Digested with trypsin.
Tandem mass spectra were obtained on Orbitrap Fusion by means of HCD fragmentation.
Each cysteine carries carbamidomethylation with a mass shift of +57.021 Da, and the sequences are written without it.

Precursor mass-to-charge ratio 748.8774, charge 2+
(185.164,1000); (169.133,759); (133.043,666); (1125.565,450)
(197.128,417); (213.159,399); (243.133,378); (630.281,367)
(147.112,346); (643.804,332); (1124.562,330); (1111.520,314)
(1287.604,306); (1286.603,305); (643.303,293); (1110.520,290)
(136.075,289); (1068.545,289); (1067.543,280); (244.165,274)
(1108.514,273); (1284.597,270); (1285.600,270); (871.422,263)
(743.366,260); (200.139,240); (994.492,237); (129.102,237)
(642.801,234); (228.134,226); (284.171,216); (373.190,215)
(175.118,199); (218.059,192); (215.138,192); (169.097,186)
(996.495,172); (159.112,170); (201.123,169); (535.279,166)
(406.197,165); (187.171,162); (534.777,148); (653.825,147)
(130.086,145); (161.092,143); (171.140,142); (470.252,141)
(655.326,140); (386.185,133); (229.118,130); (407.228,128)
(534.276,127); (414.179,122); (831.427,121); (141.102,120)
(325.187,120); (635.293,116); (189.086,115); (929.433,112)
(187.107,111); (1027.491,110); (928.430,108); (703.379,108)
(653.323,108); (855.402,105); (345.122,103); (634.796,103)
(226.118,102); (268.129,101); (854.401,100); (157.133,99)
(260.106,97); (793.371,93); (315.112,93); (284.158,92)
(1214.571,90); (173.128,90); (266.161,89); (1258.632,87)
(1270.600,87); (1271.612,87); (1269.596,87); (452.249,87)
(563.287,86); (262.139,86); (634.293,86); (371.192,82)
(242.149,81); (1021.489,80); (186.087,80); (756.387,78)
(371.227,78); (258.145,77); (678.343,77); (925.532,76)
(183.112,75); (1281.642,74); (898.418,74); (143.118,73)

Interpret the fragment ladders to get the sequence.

From precursor m/z 748.8774 and charge 2+, the neutral mass comes to 1495.740 Da.

y series, C-terminal end first, starting from the mass of water plus a proton (19.018):
y1 147.112: +128.094 = K
y2 284.171: +137.059 = H
y3 470.252: +186.081 = W
y4 630.281: +160.029 = C(+57.02)
y5 743.366: +113.085 = L/I
y6 871.422: +128.056 = Q
y8 1067.543: +196.121 = possibly P + V (order not shown)
y9 1124.562: +57.019 = G
y10 1284.597: +160.035 = C(+57.02)
Remaining mass between the last y ion and MH+: 212.15 = possibly L/I + V (order not shown)

For the b series, read from the N-terminus and start from a proton (1.007):
b2 213.159: +212.152 = possibly L/I + V (order not shown)
b3 373.190: +160.031 = C(+57.02)

Result: [212.152 Da]CG[196.121 Da]QLCWHK, incomplete where a mass is shown. Each L may be isoleucine.

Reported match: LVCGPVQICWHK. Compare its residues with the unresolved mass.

LV accounts for the 212.152 gap (calc. 212.152).
PV accounts for the 196.121 gap (calc. 196.121).
The peptide's calculated mass is 1495.743 Da.

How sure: almost certain, 99%
Annotation: 129.102 y1-18, 130.086 y1-17, 133.043 imm(C(cam)), 147.112 y1, 185.164 a2, 213.159 b2, 266.161 y2-18, 284.171 y2, 315.112 internal CGP, 325.187 internal PVQ, 373.190 b3, 414.179 internal VCGP, 470.252 y3, 534.276 y8^2+, 534.777 y8^2+ isotope, 535.279 y8^2+ 2nd isotope, 630.281 y4, 634.293 y10-17^2+, 634.796 y10-17^2+ isotope, 635.293 y10-17^2+ 2nd isotope, 642.801 y10^2+, 643.303 y10^2+ isotope, 643.804 y10^2+ 2nd isotope, 743.366 y5, 854.401 y6-17, 855.402 y6-17 isotope, 871.422 y6, 1067.543 y8, 1068.545 y8 isotope, 1124.562 y9, 1125.565 y9 isotope, 1284.597 y10, 1285.600 y10 isotope, 1286.603 y10 2nd isotope, 1287.604 y10 3rd isotope